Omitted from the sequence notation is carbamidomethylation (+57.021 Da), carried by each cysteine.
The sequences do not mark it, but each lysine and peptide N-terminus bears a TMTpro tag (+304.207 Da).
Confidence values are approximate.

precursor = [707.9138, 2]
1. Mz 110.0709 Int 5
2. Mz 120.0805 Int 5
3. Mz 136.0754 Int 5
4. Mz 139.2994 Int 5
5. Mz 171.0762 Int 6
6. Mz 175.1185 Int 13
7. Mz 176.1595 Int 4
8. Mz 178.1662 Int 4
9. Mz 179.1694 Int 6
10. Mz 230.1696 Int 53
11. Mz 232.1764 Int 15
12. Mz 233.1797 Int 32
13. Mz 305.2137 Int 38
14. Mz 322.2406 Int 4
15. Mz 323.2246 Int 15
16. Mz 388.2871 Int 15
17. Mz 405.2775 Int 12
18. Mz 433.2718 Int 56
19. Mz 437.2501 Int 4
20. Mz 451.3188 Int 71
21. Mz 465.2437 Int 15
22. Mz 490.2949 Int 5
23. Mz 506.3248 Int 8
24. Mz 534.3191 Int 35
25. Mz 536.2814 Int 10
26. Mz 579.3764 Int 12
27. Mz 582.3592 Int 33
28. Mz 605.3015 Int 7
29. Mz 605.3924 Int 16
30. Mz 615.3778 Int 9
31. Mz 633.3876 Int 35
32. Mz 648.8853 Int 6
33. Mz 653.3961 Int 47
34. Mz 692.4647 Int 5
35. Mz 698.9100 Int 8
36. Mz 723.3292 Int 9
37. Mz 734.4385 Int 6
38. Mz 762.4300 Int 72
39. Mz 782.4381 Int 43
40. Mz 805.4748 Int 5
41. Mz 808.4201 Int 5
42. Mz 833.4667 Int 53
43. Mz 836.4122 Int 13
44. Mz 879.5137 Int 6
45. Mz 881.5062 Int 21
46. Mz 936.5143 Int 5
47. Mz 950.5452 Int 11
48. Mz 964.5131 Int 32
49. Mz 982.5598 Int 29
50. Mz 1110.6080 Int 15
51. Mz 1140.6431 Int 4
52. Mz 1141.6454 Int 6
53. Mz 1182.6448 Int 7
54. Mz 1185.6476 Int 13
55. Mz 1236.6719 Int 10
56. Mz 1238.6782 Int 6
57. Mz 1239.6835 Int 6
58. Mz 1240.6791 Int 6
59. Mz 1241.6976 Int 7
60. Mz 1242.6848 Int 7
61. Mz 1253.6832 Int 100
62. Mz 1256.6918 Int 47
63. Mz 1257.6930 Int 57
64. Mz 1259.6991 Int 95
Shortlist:
1. QTVEAMK, probability 0.99
Elemental formula: C49[13C]14H109N11[15N]4O18S | Theoretical neutral mass: 1413.8147 Da | Error: -1.2 ppm | Explained intensity: 48% | Organism: Homo sapiens
What each peak is:
1. Mz 110.0709 Int 5 "none"
2. Mz 120.0805 Int 5 "none"
3. Mz 136.0754 Int 5 "none"
4. Mz 139.2994 Int 5 "none"
5. Mz 171.0762 Int 6 "none"
6. Mz 175.1185 Int 13 "none"
7. Mz 176.1595 Int 4 "none"
8. Mz 178.1662 Int 4 "none"
9. Mz 179.1694 Int 6 "none"
10. Mz 230.1696 Int 53 "none"
11. Mz 232.1764 Int 15 "none"
12. Mz 233.1797 Int 32 "none"
13. Mz 305.2137 Int 38 "tag ion"
14. Mz 322.2406 Int 4 "none"
15. Mz 323.2246 Int 15 "none"
16. Mz 388.2871 Int 15 "none"
17. Mz 405.2775 Int 12 "a1"
18. Mz 433.2718 Int 56 "b1"
19. Mz 437.2501 Int 4 "none"
20. Mz 451.3188 Int 71 "y1"
21. Mz 465.2437 Int 15 "none"
22. Mz 490.2949 Int 5 "none"
23. Mz 506.3248 Int 8 "a2"
24. Mz 534.3191 Int 35 "b2"
25. Mz 536.2814 Int 10 "none"
26. Mz 579.3764 Int 12 "none"
27. Mz 582.3592 Int 33 "y2"
28. Mz 605.3015 Int 7 "none"
29. Mz 605.3924 Int 16 "a3"
30. Mz 615.3778 Int 9 "b3-18"
31. Mz 633.3876 Int 35 "b3"
32. Mz 648.8853 Int 6 "none"
33. Mz 653.3961 Int 47 "y3"
34. Mz 692.4647 Int 5 "none"
35. Mz 698.9100 Int 8 "parent-18^2+"
36. Mz 723.3292 Int 9 "none"
37. Mz 734.4385 Int 6 "a4"
38. Mz 762.4300 Int 72 "b4"
39. Mz 782.4381 Int 43 "y4"
40. Mz 805.4748 Int 5 "a5"
41. Mz 808.4201 Int 5 "none"
42. Mz 833.4667 Int 53 "b5"
43. Mz 836.4122 Int 13 "none"
44. Mz 879.5137 Int 6 "none"
45. Mz 881.5062 Int 21 "y5"
46. Mz 936.5143 Int 5 "a6"
47. Mz 950.5452 Int 11 "none"
48. Mz 964.5131 Int 32 "b6"
49. Mz 982.5598 Int 29 "y6"
50. Mz 1110.6080 Int 15 "none"
51. Mz 1140.6431 Int 4 "none"
52. Mz 1141.6454 Int 6 "none"
53. Mz 1182.6448 Int 7 "none"
54. Mz 1185.6476 Int 13 "none"
55. Mz 1236.6719 Int 10 "none"
56. Mz 1238.6782 Int 6 "none"
57. Mz 1239.6835 Int 6 "none"
58. Mz 1240.6791 Int 6 "none"
59. Mz 1241.6976 Int 7 "none"
60. Mz 1242.6848 Int 7 "none"
61. Mz 1253.6832 Int 100 "none"
62. Mz 1256.6918 Int 47 "none"
63. Mz 1257.6930 Int 57 "none"
64. Mz 1259.6991 Int 95 "none"

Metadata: The sample was sourced from Homo sapiens. The digest was prepared with trypsin. The spectra come from Orbitrap Exploris 480, and fragmentation was by HCD.